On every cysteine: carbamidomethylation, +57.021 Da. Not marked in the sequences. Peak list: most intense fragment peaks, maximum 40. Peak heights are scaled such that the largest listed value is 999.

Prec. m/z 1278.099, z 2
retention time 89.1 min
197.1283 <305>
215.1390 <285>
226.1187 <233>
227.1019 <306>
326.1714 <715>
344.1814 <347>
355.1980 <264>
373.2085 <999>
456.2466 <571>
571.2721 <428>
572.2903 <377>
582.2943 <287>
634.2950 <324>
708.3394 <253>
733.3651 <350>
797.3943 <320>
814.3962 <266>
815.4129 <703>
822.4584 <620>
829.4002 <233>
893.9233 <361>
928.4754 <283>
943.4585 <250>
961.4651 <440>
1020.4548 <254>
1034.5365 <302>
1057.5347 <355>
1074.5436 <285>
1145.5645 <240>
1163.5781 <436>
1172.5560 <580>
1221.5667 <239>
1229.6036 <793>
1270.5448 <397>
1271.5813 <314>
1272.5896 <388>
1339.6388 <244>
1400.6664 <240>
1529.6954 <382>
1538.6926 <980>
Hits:
  ITELDKDLEEVTMQLQDT[Phospho]PEK, probability 99%
Theoretical neutral mass: 2554.1761 Da
Explained intensity: 54%
Bonds covered: 8 of 20
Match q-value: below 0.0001
From protein: Gamma-aminobutyric acid type B receptor subunit 2 (Gabbr2, Q80T41)
Ion assignments:
m/z 373.2085: y3+
m/z 1270.5448: y10+
m/z 1221.5667: y20++
m/z 215.1390: b2+
m/z 344.1814: b3+
m/z 572.2903: b5+
m/z 815.4129: b7+
m/z 1057.5347: b9+
m/z 355.1980: y3-H2O+
m/z 456.2466: y4-H3PO4+
m/z 571.2721: y5-H3PO4+
m/z 1020.4548: y8-H2O+
m/z 1172.5560: y10-H3PO4+
m/z 1400.6664: y12-H3PO4+
m/z 1529.6954: y13-H3PO4+
m/z 943.4585: y16-H3PO4++
m/z 197.1283: b2-H2O+
m/z 326.1714: b3-H2O+
m/z 797.3943: b7-H2O+
m/z 814.3962: b14-H2O++
m/z 227.1019: int(PE)

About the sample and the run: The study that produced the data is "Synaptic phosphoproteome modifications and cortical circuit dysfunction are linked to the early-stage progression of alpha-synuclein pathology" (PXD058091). Organism(s): Mus musculus. Conditions of this sample: strain: C57; material: sensorimotor cortex homogenate; treatment: alpha-synuclein preformed fibrils; time: 3 months post-injection; extract: phosphopeptide enrichment (PolyMAC). Enzyme used for proteolysis: trypsin. MS/MS on Orbitrap Fusion Lumos, fragmentation by HCD.